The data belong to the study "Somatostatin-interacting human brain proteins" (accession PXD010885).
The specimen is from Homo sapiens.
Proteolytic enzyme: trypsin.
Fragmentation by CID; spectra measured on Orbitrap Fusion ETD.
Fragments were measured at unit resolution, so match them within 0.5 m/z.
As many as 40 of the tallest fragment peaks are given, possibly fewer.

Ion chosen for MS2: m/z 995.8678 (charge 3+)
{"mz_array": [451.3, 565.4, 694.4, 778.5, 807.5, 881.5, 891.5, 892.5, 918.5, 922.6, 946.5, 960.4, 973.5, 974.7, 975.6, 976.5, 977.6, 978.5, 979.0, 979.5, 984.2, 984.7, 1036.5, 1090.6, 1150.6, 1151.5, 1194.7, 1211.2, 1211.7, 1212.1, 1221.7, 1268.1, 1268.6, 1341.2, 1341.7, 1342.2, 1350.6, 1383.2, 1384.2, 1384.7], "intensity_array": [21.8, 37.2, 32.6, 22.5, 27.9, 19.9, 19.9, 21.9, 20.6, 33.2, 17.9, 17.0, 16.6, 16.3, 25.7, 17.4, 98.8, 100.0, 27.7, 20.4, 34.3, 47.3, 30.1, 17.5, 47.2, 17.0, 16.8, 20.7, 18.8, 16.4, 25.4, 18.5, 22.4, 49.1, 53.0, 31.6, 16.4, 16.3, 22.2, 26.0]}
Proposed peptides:
1. LASYLDK(itraq8)VQALEEANNDLENK(itraq8), 99%
Elemental formula: C116[13C]14H213N33[15N]2O44
Precursor error: -3.4 ppm
Share of listed intensity explained: 32%
Bonds covered: 10 of 20
Source protein: Keratin, type I cytoskeletal 9 (KRT9, P35527)
Marked peaks:
y1	451.3
y2	565.4
y3	694.4
y4	807.5
b14^2	918.5
y5	922.6
b15^2	975.6
y6	1036.5
y7	1150.6
y7+i	1151.5
b8	1194.7
y8	1221.7
b20^2	1268.6
y9	1350.6